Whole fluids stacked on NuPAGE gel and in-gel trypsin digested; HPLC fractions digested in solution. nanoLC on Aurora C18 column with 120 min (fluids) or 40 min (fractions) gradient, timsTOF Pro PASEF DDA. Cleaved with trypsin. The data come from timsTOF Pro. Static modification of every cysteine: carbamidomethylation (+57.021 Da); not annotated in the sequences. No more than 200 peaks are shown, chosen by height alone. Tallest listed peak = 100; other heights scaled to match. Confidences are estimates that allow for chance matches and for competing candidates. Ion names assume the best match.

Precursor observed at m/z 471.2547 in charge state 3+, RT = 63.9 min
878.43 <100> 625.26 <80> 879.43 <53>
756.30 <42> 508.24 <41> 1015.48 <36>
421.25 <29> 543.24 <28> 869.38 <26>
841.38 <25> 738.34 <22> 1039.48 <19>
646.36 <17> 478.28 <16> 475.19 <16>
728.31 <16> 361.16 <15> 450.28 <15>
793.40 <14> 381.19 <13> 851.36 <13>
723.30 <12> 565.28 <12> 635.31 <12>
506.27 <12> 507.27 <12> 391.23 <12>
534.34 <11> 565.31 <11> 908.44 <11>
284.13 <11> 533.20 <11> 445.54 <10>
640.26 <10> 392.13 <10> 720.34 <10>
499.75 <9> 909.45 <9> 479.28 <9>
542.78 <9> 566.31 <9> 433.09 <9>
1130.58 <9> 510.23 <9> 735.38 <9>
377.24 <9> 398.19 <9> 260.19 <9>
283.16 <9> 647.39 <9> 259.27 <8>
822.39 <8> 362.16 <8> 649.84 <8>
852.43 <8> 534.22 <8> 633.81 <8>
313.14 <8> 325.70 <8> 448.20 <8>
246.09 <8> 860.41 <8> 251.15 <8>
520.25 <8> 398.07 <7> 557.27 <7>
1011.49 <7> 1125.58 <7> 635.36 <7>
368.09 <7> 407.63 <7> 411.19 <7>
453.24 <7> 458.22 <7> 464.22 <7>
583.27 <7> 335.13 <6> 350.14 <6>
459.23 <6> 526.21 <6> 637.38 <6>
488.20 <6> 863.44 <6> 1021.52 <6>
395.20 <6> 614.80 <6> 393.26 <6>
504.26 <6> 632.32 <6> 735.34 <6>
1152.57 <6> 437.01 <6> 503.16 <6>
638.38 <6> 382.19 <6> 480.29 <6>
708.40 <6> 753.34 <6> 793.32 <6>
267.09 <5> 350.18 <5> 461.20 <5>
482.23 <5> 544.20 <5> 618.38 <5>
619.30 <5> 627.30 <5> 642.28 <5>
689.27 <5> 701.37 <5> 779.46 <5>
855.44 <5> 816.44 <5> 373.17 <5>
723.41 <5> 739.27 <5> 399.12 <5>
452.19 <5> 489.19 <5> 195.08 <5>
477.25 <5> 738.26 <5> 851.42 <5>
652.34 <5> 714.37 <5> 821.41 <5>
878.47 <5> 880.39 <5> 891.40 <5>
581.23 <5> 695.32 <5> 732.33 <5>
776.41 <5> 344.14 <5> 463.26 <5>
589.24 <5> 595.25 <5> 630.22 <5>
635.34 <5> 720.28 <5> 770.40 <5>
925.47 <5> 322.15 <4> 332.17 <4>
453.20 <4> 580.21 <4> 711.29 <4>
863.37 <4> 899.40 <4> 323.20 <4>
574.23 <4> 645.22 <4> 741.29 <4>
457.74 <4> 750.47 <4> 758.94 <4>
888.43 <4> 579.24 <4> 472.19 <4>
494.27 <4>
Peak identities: 260.19: y2, 391.23: y3, 506.27: y4, 635.31: y5, 821.41: y7, 878.43: y8, 1015.48: y9, 508.24: y9(2+), 649.84: y12(2+), 534.34: b5, 1021.52: b10, 1152.57: b11, 860.41: y8-18, 344.14: int VED, 373.17: int GSVE, 381.19: int HGSV, 395.20: int LHGS, 421.25: int GILH, 382.19: int HGSV M+1, 879.43: y8 M+1
Peptide candidates:
1. IGILHGSVEDMLK	0.99
Elemental formula: C62H106N16O19S | Calculated monoisotopic mass: 1410.7541 Da | Share of listed intensity explained: 25% | Cleavages seen: 8 of 12 | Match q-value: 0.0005 | Measured neutral mass: 1410.742 Da